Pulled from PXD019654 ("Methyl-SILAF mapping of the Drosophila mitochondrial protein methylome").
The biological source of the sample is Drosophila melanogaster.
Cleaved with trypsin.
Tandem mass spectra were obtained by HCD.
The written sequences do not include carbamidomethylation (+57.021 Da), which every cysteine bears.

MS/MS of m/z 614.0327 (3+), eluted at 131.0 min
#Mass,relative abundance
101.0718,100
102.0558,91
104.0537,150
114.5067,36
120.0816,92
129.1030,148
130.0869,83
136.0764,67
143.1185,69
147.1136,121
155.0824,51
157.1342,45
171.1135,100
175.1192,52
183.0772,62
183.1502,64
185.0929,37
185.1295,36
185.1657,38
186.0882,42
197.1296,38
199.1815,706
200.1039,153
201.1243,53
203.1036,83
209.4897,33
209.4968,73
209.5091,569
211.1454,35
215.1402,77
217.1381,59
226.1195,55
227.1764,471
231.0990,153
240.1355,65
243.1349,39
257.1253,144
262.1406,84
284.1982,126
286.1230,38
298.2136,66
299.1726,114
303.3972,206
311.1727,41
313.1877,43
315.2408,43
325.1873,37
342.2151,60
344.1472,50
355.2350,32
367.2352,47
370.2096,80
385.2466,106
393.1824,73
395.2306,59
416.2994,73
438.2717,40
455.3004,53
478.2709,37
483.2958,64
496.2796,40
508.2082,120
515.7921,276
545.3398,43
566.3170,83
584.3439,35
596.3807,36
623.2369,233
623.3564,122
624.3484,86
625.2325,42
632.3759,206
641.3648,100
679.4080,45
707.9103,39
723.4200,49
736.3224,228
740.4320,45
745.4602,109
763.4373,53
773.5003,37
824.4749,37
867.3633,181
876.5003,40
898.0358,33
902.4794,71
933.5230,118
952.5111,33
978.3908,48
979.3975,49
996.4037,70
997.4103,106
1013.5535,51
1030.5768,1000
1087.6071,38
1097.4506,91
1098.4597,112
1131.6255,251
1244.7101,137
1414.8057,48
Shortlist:
  LLAQGLLTPGMLSELRK, very strong
Modifications: none | Matched intensity: 57% | Source protein: ATP-dependent RNA helicase SUV3 homolog, mitochondrial (Suv3, Q9VN03) | Taxon: Drosophila melanogaster | Measured neutral mass: 1839.076 Da
Annotated peaks: imm(Q) at 101.0718 | imm(E) at 102.0558 | imm(M) at 104.0537 | y1-H2O+ at 129.1030 | y1-NH3+ at 130.0869 | int GL-CO at 143.1185 | y1+ at 147.1136 | int PG at 155.0824 | int LA-CO at 157.1342 | int GL at 171.1135 | int LA at 185.1295 | int QG at 186.0882 | int LT-H2O at 197.1296 | a2+ at 199.1815 | int AQ at 200.1039 | int LS at 201.1243 | int LT at 215.1402 | b2+ at 227.1764 | int EL at 243.1349 | int AQG at 257.1253 | int GLL at 284.1982 | int PGM at 286.1230 | b3+ at 298.2136 | int QGL at 299.1726 | int LAQ at 313.1877 | int LAQG at 370.2096 | int GLLT at 385.2466 | y3+ at 416.2994 | a5+ at 455.3004 | b5+ at 483.2958 | y9++ at 515.7921 | y4+ at 545.3398 | y10++ at 566.3170 | b6+ at 596.3807 | y5+ at 632.3759 | y13++ at 707.9103 | y6+ at 745.4602 | y7+ at 876.5003 | y8+ at 933.5230 | y9-NH3+ at 1013.5535 | y9+ at 1030.5768 | y10+ at 1131.6255 | y11+ at 1244.7101 | y13+ at 1414.8057
Apparently also in the isolation window: QKIEAAVTEMIDDMDK [z=3] - y2+ at 262.1406 | y3+ at 393.1824 | y4+ at 508.2082 | y5+ at 623.2369 | b6+ at 641.3648 | y6+ at 736.3224 | b7+ at 740.4320 | y7+ at 867.3633 | y8+ at 996.4037 | y9+ at 1097.4506